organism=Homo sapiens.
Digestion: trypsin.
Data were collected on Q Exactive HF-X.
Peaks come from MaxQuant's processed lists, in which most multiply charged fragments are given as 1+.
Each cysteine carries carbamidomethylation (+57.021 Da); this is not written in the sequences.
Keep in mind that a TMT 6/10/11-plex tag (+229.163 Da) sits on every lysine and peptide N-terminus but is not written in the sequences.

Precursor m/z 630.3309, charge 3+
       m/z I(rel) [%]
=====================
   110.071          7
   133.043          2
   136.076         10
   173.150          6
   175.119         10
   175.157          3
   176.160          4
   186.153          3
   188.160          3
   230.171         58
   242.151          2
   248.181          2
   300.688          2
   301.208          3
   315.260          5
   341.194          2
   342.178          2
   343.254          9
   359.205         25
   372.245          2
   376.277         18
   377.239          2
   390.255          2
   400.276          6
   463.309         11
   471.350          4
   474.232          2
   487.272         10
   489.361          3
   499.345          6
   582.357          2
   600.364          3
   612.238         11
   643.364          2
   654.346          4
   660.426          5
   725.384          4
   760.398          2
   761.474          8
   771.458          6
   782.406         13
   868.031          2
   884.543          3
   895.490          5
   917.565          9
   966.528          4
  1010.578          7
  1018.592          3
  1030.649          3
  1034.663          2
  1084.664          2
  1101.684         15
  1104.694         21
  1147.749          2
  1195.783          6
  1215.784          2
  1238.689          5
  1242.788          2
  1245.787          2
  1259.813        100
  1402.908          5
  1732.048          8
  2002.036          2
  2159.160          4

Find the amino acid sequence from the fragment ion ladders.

Precursor record: m/z 630.3309 | charge 3+ | neutral mass 1887.971 Da.

y series (read from the C-terminus; start 19.018, water plus a proton):
y1 376.277: +357.259 = K(+229.16)
y2 463.309: +87.032 = S
y3 600.364: +137.055 = H
y4 760.398: +160.034 = C(+57.02)
How far from the last y ion to MH+? 1128.58 = a gap that this step does not resolve

b series, reading in from the N-terminus, initial value a proton (1.007):
b1 377.239: +376.232 = F with the terminal +229.16
b3 654.346: +277.107 = perhaps N + Y (order unknown)
b4 725.384: +71.038 = A
b5 782.406: +57.022 = G
b6 895.490: +113.084 = L/I
b7 966.528: +71.038 = A

The complement of y 760.398 lies 163.06 from b 966.528: Y

Partial sequence: F<gap 277.107>AGLAYCHSK. Any L could be I.

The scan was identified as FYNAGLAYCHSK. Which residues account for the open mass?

YN weighs 277.106, for the gap of 277.107.
Whole peptide: calculated 1887.971 Da, measured 1887.971.

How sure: near certain, 99%
Explained peaks: y1+ at 376.28, y2+ at 463.31, y3+ at 600.36, y3++ at 300.69, y4+ at 760.40, b1+ at 377.24, b3+ at 654.35, b4+ at 725.38, b5+ at 782.41, b6+ at 895.49, b7+ at 966.53, y3-H2O+ at 582.36, imm H at 110.07, imm C(cam) at 133.04, imm Y at 136.08, cleaved tag at 230.17